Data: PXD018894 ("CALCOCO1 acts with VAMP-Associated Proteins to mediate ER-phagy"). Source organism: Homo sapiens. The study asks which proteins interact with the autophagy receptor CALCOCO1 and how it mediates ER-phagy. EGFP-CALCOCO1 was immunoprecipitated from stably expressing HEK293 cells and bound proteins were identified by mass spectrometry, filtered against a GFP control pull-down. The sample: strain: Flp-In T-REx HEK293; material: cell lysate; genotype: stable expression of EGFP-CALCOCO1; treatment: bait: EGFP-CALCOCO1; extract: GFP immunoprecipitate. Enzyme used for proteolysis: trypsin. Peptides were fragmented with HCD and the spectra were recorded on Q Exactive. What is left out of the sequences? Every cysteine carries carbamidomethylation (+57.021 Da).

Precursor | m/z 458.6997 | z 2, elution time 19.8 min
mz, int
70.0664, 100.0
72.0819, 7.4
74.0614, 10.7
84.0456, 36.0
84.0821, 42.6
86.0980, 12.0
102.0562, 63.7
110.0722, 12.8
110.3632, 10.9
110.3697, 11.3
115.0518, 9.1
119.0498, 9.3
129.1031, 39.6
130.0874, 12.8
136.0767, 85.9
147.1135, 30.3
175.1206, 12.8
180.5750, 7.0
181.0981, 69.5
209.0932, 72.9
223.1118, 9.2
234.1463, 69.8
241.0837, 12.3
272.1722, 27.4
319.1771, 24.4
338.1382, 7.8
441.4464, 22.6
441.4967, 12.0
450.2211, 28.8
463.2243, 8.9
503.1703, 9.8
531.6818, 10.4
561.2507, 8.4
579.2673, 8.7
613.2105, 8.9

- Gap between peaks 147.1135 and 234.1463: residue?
  The gap comes to 87.0328. The residue that fits is serine (S), residue mass 87.0320.

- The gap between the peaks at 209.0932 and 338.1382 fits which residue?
  Observed 129.0450, residue mass 129.0426, matched to glutamate (E).

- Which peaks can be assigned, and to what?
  {"y(1)+": 147.1135, "y(2)+": 234.1463, "y(4)+": 450.2211, "y(5)+": 579.2673, "b(2)+": 209.0932, "b(3)+": 338.1382, "y(1)-H2O+": 129.1031, "y(1)-NH3+": 130.0874, "y(5)-H2O+": 561.2507, "a(1)+": 84.0456, "a(2)+": 181.0981, "imm. P": 70.0664, "imm. K-NH3": 84.0821, "imm. E": 102.0562}

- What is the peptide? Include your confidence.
  [-17.0265]-QPEESESK (prob. 0.99)

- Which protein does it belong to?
  Protein SON (SON, P18583), residues 132 to 139.

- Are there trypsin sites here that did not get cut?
  No site was missed.

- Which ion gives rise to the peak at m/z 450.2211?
  That peak, m/z 450.2211, is y(4)+: the last 4 residues (SESK), charge 1+.

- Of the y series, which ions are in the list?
  y1, y2, y4 and y5.